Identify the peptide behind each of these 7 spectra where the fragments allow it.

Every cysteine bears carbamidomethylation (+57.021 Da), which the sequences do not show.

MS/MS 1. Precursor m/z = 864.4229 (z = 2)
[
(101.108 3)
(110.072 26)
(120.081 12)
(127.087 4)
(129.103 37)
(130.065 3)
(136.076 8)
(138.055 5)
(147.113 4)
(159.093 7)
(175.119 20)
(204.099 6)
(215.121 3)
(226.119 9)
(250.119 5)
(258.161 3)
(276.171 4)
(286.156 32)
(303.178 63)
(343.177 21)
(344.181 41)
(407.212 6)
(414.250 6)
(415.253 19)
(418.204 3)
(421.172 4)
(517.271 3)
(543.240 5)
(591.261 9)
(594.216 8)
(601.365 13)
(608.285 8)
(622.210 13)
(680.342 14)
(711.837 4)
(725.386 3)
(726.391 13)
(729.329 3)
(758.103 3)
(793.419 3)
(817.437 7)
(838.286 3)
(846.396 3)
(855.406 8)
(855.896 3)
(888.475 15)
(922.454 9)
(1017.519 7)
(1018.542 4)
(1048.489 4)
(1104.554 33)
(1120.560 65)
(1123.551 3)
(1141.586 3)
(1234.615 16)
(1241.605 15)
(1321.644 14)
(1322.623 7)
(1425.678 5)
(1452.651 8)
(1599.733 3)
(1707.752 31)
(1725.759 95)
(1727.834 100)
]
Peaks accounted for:
175.119: y1
303.178: y2
418.204: y3
517.271: y4
680.342: y5
793.419: y6
922.454: y7
1120.560: y9
1234.615: y10
1321.644: y11
1452.651: y12
1599.733: y13
276.171: b2
407.212: b3
608.285: b5
1425.678: b12
286.156: y2-NH3
258.161: b2-H2O
591.261: b5-NH3
101.108: a1
855.406: precursor-H2O 2+
855.896: precursor-NH3 2+
1727.834: precursor
344.181: internal TEI
120.081: imm(F)
136.076: imm(Y)
Best hit: KFMSNPTEIYVDQR
Reliability: 99%
Also possible: n/a
Error: -2.1 ppm
Intensity explained: 51%
Bond coverage: 12 of 13
Source protein: RNA helicase (Tb10.70.7730, Q38CI6)
Position in protein: 237-250
Species: Trypanosoma brucei
Order not shown by the fragments: P6-T7

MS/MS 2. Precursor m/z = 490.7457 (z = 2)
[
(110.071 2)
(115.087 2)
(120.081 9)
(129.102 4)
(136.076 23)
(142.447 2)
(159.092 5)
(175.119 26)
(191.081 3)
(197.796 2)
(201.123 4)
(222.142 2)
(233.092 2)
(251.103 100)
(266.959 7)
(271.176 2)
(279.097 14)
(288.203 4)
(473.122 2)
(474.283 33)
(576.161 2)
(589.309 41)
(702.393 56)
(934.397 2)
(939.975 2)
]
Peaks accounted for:
175.119: y1
288.203: y2
474.283: y3
589.309: y4
702.393: y5
279.097: b2
271.176: y2-NH3
251.103: a2
136.076: imm(Y)
159.092: imm(W)
Best hit: DYLDWLR
Reliability: 95%
Also possible: n/a
Error: +0.5 ppm
Intensity explained: 87%
Bond coverage: 5 of 6
Source protein: nicotinate phosphoribosyltransferase (Tb10.26.0320, Q389I2)
Position in protein: 80-86
Species: Trypanosoma brucei
Order not shown by the fragments: D1-Y2

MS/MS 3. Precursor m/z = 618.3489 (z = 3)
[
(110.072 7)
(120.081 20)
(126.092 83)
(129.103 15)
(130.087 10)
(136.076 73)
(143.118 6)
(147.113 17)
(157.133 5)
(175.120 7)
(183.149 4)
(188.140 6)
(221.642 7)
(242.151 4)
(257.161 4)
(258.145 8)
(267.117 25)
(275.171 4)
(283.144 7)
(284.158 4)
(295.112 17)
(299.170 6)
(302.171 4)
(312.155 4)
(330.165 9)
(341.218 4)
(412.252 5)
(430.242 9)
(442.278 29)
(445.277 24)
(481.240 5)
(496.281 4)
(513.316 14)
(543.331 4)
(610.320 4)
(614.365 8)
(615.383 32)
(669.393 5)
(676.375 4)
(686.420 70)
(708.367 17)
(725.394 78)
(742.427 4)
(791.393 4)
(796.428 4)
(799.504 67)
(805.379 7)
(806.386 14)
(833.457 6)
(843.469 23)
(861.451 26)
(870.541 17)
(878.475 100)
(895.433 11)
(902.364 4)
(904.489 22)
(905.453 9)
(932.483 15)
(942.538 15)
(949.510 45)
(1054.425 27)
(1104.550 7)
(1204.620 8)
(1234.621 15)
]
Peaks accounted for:
147.113: y1
275.171: y2
412.252: b4
676.375: b13 2+
129.103: y1-H2O
130.087: y1-NH3
257.161: y2-H2O
258.145: y2-NH3
833.457: y16-NH3 2+
143.118: a2
110.072: imm(H)
120.081: imm(F)
Best hit: AVLQGGALHTKQFVGAQK
Reliability: 50%
Also possible: n/a

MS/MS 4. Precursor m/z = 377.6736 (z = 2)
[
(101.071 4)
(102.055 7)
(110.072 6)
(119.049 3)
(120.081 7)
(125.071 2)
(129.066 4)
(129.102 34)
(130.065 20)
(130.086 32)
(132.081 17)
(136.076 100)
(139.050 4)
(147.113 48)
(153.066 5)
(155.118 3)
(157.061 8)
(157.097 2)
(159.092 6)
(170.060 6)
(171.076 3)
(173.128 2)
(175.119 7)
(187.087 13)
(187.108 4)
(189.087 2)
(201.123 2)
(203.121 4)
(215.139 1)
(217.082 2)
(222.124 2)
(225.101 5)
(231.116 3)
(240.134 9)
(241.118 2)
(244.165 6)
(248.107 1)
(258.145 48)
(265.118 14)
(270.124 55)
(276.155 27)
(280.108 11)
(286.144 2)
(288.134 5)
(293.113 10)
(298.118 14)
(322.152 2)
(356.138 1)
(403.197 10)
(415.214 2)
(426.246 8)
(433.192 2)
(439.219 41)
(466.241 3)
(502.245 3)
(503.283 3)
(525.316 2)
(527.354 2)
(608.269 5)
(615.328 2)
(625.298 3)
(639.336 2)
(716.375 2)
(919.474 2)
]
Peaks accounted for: no ion series assigned
Best hit: not identified

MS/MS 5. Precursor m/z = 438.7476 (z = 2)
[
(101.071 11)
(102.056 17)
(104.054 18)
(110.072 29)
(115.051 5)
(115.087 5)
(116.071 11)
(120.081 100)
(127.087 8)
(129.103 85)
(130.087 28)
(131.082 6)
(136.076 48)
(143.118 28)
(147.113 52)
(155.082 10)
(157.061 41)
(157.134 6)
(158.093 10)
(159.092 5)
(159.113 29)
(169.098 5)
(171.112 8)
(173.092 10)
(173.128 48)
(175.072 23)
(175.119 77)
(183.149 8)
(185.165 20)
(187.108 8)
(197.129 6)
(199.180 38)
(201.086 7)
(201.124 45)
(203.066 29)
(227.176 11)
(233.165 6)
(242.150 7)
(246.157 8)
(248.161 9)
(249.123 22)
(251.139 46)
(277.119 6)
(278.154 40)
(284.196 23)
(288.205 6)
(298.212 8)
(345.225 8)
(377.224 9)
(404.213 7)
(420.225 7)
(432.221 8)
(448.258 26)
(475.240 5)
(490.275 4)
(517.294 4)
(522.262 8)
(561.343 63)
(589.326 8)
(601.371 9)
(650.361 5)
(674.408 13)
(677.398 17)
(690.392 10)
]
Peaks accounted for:
147.113: y1
278.154: y2
377.224: y3
448.258: y4
561.343: y5
203.066: b2
129.103: y1-H2O
130.087: y1-NH3
175.072: a2
284.196: internal LAV
298.212: internal ILA
104.054: imm(M)
Best hit: SDILAVMK
Reliability: 95%
Also possible: n/a
Error: +2.3 ppm
Intensity explained: 31%
Bond coverage: 6 of 7
Source protein: ATP-dependent RNA helicase, putative (Tb04.1D20.850, Q57XZ3)
Position in protein: 797-804
Species: Trypanosoma brucei
Order not shown by the fragments: S1-D2

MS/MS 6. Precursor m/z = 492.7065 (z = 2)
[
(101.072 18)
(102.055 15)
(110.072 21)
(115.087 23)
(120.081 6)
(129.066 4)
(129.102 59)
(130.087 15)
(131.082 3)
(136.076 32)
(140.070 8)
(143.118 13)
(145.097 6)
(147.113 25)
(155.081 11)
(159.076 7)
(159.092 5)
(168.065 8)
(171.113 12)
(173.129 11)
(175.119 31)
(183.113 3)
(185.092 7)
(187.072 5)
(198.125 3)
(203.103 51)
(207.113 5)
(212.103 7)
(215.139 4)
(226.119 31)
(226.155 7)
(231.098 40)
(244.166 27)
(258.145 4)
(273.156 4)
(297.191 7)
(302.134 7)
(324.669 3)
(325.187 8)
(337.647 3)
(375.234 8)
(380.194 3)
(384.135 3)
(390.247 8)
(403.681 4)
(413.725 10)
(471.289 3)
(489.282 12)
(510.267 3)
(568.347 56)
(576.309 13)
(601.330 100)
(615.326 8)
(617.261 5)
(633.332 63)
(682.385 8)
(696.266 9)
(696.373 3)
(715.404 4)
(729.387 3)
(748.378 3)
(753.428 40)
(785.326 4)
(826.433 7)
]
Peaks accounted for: no ion series assigned
Best hit: unassigned

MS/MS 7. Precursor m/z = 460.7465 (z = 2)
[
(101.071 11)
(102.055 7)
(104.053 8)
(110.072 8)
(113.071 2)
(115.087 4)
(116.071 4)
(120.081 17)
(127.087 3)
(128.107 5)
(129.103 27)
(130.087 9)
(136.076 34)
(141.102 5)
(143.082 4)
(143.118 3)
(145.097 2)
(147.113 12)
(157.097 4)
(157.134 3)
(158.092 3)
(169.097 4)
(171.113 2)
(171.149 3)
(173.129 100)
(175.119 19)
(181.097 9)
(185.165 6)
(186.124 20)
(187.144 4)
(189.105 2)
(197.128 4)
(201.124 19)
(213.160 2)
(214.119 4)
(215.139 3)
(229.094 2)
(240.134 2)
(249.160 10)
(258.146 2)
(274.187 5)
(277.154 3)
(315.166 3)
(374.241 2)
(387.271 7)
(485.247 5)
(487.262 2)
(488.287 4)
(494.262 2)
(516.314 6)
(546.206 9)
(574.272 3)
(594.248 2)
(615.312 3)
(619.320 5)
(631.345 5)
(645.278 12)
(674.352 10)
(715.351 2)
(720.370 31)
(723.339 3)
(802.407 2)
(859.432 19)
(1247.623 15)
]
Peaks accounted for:
147.113: y1
374.241: y3
488.287: y4
619.320: y5
720.370: y6
201.124: b2
129.103: y1-H2O
130.087: y1-NH3
802.407: y7-NH3
173.129: a2
104.053: imm(M)
Best hit: TVTMNNLK
Reliability: 90%
Also possible: n/a
Error: -1.4 ppm
Intensity explained: 40%
Bond coverage: 5 of 7
Source protein: Ubiquitin carboxyl-terminal hydrolase, putative (Tb06.5F5.130, Q583R5)
Position in protein: 109-116
Species: Trypanosoma brucei
Order not shown by the fragments: T1-V2, N6-L7

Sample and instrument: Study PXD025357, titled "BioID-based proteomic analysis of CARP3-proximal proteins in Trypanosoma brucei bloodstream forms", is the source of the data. Derived from Trypanosoma brucei. Cleaved with trypsin. Note that the instrument was Q Exactive. The software merged each recognised isotope cluster into one peak at charge 1.